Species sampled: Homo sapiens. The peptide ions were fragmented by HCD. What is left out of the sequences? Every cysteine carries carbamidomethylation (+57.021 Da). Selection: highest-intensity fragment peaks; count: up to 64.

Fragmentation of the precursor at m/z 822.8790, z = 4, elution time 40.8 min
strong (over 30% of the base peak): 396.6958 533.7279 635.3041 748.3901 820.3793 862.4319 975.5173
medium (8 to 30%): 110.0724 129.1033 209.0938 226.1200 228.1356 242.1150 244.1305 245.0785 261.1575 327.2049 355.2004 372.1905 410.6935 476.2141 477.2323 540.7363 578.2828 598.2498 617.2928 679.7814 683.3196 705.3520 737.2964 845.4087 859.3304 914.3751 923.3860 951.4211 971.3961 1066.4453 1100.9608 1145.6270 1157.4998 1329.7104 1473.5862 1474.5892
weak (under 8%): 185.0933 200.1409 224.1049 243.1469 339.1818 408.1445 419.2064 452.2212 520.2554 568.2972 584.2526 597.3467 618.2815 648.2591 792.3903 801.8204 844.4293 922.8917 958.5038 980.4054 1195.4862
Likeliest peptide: [+42.0106]-GYRTYHMDEYDEDKNPSGIINLGTSENK (0.99)
Mods: acetylation on the N-terminus
Theoretical neutral mass: 3287.4677 Da
Source protein: 1-aminocyclopropane-1-carboxylate synthase-like protein 1 (ACCS, Q96QU6)
Residues the ladder does not order: G1-R3, P16-S17, S25-E26, N27-K28
Ions assigned:
m/z 635.3041: y6
m/z 862.4319: y8
m/z 975.5173: y9
m/z 533.7279: b8^2
m/z 748.3901: y7
m/z 820.3793: b6
m/z 476.2141: b7^2
m/z 410.6935: b6^2
m/z 261.1575: y2
m/z 598.2498: b9^2
m/z 683.3196: b5
m/z 477.2323: y4
m/z 1066.4453: b8
m/z 129.1033: y1-H2O
m/z 737.2964: b11^2
m/z 951.4211: b7
m/z 679.7814: b10^2
m/z 859.3304: b13^2
m/z 578.2828: y5
m/z 845.4087: y8-NH3
m/z 1145.6270: y11
m/z 228.1356: int(IN)
m/z 617.2928: y6-H2O
m/z 1329.7104: y13
m/z 244.1305: y2-NH3
m/z 923.3860: b14^2
m/z 971.3961: b15-H2O^2
m/z 110.0724: Imm-H
m/z 372.1905: y3-H2O
m/z 355.2004: int(PSGI)
m/z 245.0785: int(DE)
m/z 1100.9608: b18^2
m/z 242.1150: int(PSG)
m/z 1474.5892: b11 M+1
m/z 1157.4998: b19^2
m/z 1473.5862: b11
m/z 914.3751: b14-H2O^2
m/z 224.1049: int(PSG-H2O)
m/z 801.8204: b12^2
m/z 618.2815: y6-NH3
m/z 419.2064: b3
m/z 185.0933: int(PS)
m/z 980.4054: b15^2
m/z 200.1409: int(IN-CO)
m/z 1195.4862: b9
m/z 844.4293: y8-H2O
m/z 243.1469: y2-H2O
m/z 408.1445: int(DEY)
m/z 520.2554: b4